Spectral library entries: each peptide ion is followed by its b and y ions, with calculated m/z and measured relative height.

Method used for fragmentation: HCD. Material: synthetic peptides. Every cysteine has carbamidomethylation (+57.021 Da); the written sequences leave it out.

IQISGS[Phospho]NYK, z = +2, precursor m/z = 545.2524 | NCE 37
147.113; 56 (y1+)
242.150; 100 (b2+)
310.176; 22 (y2+)
424.219; 21 (y3+)
735.271; 12 (y6+)
848.355; 9 (y7+)

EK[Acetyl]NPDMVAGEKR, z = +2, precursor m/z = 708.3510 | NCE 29
175.119; 10 (y1+)
300.155; 33 (b2+)
303.214; 9 (y2+)
414.198; 11 (b3+)
489.278; 10 (y4+)
501.755; 23 (y9++)
558.777; 21 (y10++)
560.315; 26 (y5+)
643.830; 10 (y11++)
659.383; 17 (y6+)
790.424; 21 (y7+)
905.451; 4 (y8+)
1002.504; 100 (y9+)
1116.547; 56 (y10+)

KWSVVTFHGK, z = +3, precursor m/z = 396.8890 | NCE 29
147.113; 12 (y1+)
158.094; 1 (b2++)
171.100; 6 (y3++)
204.134; 28 (y2+)
244.634; 7 (y4++)
295.158; 14 (y5++)
315.182; 14 (b2+)
341.193; 82 (y3+)
344.692; 3 (y6++)
402.214; 16 (b3+)
488.262; 42 (y4+)
501.282; 71 (b4+)
530.782; 3 (y9++)
589.309; 100 (y5+)
600.350; 13 (b5+)
688.378; 33 (y6+)
701.398; 2 (b6+)
787.446; 7 (y7+)
874.478; 11 (y8+)

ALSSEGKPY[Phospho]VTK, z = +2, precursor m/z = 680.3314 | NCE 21
147.113; 14 (y1+)
185.128; 12 (b2+)
248.160; 19 (y2+)
272.160; 4 (b3+)
488.235; 10 (b5+)
501.239; 2 (y8++)
544.755; 24 (y9++)
545.257; 10 (b6+)
588.271; 100 (y10++)
607.279; 3 (b11++)
644.813; 12 (y11++)
673.352; 25 (b7+)
687.311; 52 (y5+)
872.428; 33 (y7+)
1001.470; 6 (y8+)
1088.502; 6 (y9+)
1112.502; 18 (b10+)
1175.534; 15 (y10+)
1213.550; 18 (b11+)

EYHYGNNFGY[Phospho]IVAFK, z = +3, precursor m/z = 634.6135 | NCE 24
147.113; 5 (y1+)
289.189; 2 (y5++)
294.181; 10 (y2+)
365.218; 17 (y3+)
439.215; 12 (y7++)
464.287; 14 (y4+)
512.749; 19 (y8++)
513.209; 11 (b8++)
577.371; 16 (y5+)
764.300; 7 (b6+)
820.400; 23 (y6+)
877.422; 100 (y7+)
878.343; 35 (b7+)
1024.490; 9 (y8+)

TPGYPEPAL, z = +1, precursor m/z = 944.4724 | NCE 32
199.108; 8 (b2+)
203.139; 6 (y2+)
256.129; 17 (b3+)
300.192; 100 (y3+)
419.193; 20 (b4+)
429.234; 3 (y4+)
516.245; 5 (b5+)
526.287; 35 (y5+)
645.288; 21 (b6+)
689.350; 6 (y6+)
746.372; 2 (y7+)
843.425; 6 (y8+)

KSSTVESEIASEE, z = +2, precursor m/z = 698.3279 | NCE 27
148.060; 58 (y1+)
216.134; 3 (b2+)
277.103; 32 (y2+)
364.135; 52 (y3+)
404.214; 4 (b4+)
424.703; 10 (b8++)
435.172; 24 (y4+)
481.245; 22 (b9++)
503.282; 23 (b5+)
516.764; 15 (b10++)
548.256; 12 (y5+)
560.280; 11 (b11++)
624.801; 3 (b12++)
632.325; 24 (b6+)
719.357; 8 (b7+)
848.400; 72 (b8+)
893.373; 3 (y8+)
961.484; 92 (b9+)
1032.521; 100 (b10+)
1119.553; 44 (b11+)
1248.595; 16 (b12+)

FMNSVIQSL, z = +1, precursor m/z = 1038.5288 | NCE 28
132.102; 6 (y1+)
279.116; 29 (b2+)
347.193; 28 (y3+)
393.159; 61 (b3+)
460.277; 25 (y4+)
480.191; 61 (b4+)
559.345; 3 (y5+)
579.260; 100 (b5+)
692.344; 49 (b6+)
760.420; 4 (y7+)
820.402; 22 (b7+)
907.434; 18 (b8+)

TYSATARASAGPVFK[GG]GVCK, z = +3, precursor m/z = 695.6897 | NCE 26
136.075; 6 (imm(Y))
147.113; 7 (y1+)
265.118; 28 (b2+)
307.143; 6 (y2+)
352.150; 4 (b3+)
463.233; 9 (y4+)
524.784; 9 (y8++)
553.295; 5 (y9++)
595.272; 3 (b6+)
705.371; 7 (y5+)
781.417; 5 (y14++)
831.941; 12 (y15++)
852.440; 14 (y6+)
867.459; 15 (y16++)
910.975; 100 (y17++)
951.508; 5 (y7+)
980.480; 4 (b10+)
992.507; 5 (y18++)
1037.501; 12 (b11+)
1048.561; 4 (y8+)
1105.582; 5 (y9+)

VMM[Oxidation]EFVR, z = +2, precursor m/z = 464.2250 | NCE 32
175.119; 22 (y1+)
231.116; 17 (b2+)
274.187; 9 (y2+)
349.171; 8 (y5++)
378.152; 5 (b3+)
414.691; 26 (y6++)
421.256; 28 (y3+)
550.298; 74 (y4+)
697.334; 100 (y5+)
828.374; 40 (y6+)

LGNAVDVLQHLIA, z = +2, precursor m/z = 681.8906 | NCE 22
171.113; 2 (b2+)
203.139; 8 (y2+)
285.156; 10 (b3+)
356.193; 17 (b4+)
453.282; 6 (y4+)
455.261; 15 (b5+)
524.283; 26 (b10++)
570.288; 5 (b6+)
580.825; 100 (b11++)
596.838; 1 (y11++)
637.367; 66 (b12++)
669.357; 5 (b7+)
694.425; 12 (y6+)
782.441; 4 (b8+)
793.493; 5 (y7+)
908.520; 26 (y8+)
910.499; 3 (b9+)
1007.588; 15 (y9+)
1047.558; 4 (b10+)
1078.625; 4 (y10+)
1160.642; 16 (b11+)
1249.690; 2 (y12+)

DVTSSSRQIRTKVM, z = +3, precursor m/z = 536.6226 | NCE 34
150.058; 6 (y1+)
215.103; 9 (b2+)
249.127; 1 (y2+)
316.150; 1 (b3+)
603.343; 4 (y10++)
646.859; 18 (y11++)
680.371; 9 (b12++)
697.383; 100 (y12++)
729.905; 5 (b13++)